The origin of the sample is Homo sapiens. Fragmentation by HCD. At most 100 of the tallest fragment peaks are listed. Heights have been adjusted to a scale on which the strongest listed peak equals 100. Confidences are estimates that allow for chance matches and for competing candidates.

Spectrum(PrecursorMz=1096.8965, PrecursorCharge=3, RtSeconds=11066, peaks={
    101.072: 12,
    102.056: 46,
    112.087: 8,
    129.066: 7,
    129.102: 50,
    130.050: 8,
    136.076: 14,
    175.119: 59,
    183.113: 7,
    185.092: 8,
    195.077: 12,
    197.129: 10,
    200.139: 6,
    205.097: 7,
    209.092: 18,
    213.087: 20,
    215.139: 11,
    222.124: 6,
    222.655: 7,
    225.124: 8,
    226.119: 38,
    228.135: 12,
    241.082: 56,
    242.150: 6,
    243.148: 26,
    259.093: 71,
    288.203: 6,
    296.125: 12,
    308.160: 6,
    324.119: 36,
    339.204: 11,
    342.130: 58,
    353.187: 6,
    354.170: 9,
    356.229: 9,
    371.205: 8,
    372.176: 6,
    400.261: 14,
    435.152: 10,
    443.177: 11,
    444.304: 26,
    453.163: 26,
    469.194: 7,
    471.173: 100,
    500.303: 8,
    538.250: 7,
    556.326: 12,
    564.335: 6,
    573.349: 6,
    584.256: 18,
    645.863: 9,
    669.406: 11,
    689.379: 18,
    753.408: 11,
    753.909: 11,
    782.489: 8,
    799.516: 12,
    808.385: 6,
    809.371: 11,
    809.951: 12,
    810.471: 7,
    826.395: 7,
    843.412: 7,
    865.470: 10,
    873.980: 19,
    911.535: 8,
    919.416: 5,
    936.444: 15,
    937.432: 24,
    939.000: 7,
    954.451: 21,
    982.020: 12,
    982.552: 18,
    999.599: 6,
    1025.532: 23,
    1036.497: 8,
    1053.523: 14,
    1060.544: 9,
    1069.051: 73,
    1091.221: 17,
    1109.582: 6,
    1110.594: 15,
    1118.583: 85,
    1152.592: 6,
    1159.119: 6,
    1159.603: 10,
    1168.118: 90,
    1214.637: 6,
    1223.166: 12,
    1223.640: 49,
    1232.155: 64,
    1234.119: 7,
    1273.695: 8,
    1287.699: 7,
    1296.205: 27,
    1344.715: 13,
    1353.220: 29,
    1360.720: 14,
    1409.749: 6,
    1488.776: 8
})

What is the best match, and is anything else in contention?
  [Gln->pyro-Glu]-QTEELNKQVVSSSEQLQSYQAEIIELRR - 0.99

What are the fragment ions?
471.173 b4, 1168.118 y20^2, 1118.583 y19^2, 1069.051 y18^2, 259.093 internal EE, 1232.155 y21^2, 175.119 y1, 342.130 b3, 241.082 internal EE-18, 1223.640 y21-17^2, 102.056 immonium E, 324.119 b3-18, 1353.220 y23^2, 1296.205 y22^2, 453.163 b4-18, 444.304 y3, 243.148 internal NK, 937.432 b8-17, 1025.532 y17^2, 954.451 b8, 213.087 b2, 873.980 y14^2, 689.379 y11^2, 584.256 b5, 1091.221 parent-17^3, 936.444 b8-18, 136.076 immonium Y, 400.261 y6^2, 1053.523 b9, 1360.720 y11-17, 556.326 y4-17, 195.077 b2-18, 228.135 internal LN, 101.072 immonium Q, 809.951 y13^2, 982.020 y16^2, 799.516 y6, 753.909 y12^2 isotope, 443.177 a4, 809.371 b7-17, 753.408 y12^2, 669.406 y5-17, 1159.603 y20-17^2, 865.470 y14-17^2, 356.229 internal LNK, 645.863 y10^2, 1060.544 y18-17^2, 911.535 y7-17, 1488.776 y12-17, 185.092 a2, 112.087 immonium R-17, 371.205 internal NKQ, 1273.695 y10-17, 782.489 y6-17, 1036.497 b9-17, 500.303 y8^2, 222.655 y3^2, 826.395 b7, 1159.119 y20-18^2, 1409.749 y24^2, 200.139 internal LN-28, 808.385 b7-18, 573.349 y4, 372.176 internal EEL, 1152.592 b10, 242.150 internal QL, 1109.582 y19-18^2, 999.599 y8, 564.335 y9^2

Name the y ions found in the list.
y1, y3, y4, y6, y8, y9, y10, y11, y12, y13, y14, y16, y17, y18, y19, y20, y21, y22, y23 and y24.

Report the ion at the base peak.
m/z 471.173 is assigned as b4, that is, the first 4 residues (QTEE), charge 1+.

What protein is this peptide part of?
Keratin, type I cuticular Ha1 (KRT31, Q15323), residues 250 to 277 (other genes whose proteins hold it: 2).